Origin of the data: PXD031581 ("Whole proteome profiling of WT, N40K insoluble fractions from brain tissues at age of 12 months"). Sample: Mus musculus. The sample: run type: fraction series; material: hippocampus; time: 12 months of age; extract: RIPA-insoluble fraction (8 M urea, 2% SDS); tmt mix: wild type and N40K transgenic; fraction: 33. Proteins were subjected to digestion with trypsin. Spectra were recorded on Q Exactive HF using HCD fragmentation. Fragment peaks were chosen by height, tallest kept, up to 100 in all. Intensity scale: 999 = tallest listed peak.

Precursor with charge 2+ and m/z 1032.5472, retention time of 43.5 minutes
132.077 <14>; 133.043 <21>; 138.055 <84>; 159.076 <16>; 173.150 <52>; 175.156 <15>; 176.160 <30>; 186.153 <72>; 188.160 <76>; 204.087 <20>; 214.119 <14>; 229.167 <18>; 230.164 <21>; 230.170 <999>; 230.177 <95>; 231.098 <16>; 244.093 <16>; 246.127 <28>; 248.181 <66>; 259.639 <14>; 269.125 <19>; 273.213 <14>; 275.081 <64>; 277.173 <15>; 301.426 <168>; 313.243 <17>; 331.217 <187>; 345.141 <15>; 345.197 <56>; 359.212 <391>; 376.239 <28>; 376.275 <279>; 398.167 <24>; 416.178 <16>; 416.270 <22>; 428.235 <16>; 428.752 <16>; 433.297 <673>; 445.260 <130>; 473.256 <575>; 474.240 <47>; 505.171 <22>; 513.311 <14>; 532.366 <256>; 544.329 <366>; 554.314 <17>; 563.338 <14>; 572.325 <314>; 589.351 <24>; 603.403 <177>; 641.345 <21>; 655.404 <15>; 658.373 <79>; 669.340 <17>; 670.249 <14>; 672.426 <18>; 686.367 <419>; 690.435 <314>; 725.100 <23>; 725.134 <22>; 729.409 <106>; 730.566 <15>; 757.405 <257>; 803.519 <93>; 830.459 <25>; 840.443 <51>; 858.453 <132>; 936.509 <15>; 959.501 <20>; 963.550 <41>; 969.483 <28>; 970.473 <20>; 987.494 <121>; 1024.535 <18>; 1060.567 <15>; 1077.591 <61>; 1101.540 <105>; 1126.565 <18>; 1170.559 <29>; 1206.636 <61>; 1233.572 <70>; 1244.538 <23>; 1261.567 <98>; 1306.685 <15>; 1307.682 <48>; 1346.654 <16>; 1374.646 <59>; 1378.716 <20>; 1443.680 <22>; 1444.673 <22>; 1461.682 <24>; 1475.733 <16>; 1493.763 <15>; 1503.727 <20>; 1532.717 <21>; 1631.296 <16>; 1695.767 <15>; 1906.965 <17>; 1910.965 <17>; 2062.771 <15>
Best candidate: [TMT6plex]-ENVNATENC[Carbamidomethyl]ISAVGK[TMT6plex]
Chance of being right: 99%
Modifications: a TMT 6/10/11-plex tag on the N-terminus, carbamidomethylation on C9 and a TMT 6/10/11-plex tag on K15
Error: +3.7 ppm
Explained intensity: 83%
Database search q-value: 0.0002
Protein's organism: Mus musculus
Precursor neutral mass: 2063.080 Da
Marked peaks: 133.043 is imm. C(cam), 159.076 is internal SA, 214.119 is internal NV, 230.170 is whole tag, 231.098 is internal TE, 244.093 is internal EN, 275.081 is internal NC[Carbamidomethyl], 331.217 is a1, 345.141 is internal TEN, 359.212 is b1, 376.275 is y1, 416.178 is internal NATE, 416.270 is y2-NH3, 433.297 is y2, 445.260 is a2, 473.256 is b2, 505.171 is internal TENC[Carbamidomethyl], 532.366 is y3, 544.329 is a3, 554.314 is b3-H2O, 572.325 is b3, 603.403 is y4, 658.373 is a4, 669.340 is b4-NH3, 672.426 is y5-H2O, 686.367 is b4, 690.435 is y5, 729.409 is a5, 757.405 is b5, 803.519 is y6, 830.459 is a6, 840.443 is b6-H2O, 858.453 is b6, 959.501 is a7, 963.550 is y7, 969.483 is b7-H2O, 970.473 is b7-NH3, 987.494 is b7, 1060.567 is y8-NH3, 1077.591 is y8, 1101.540 is b8, 1206.636 is y9, 1233.572 is a9, 1244.538 is b9-NH3, 1261.567 is b9, 1307.682 is y10, 1346.654 is a10, 1374.646 is b10, 1378.716 is y11, 1443.680 is b11-H2O, 1444.673 is b11-H2O isotope, 1461.682 is b11, 1475.733 is y12-NH3, 1532.717 is b12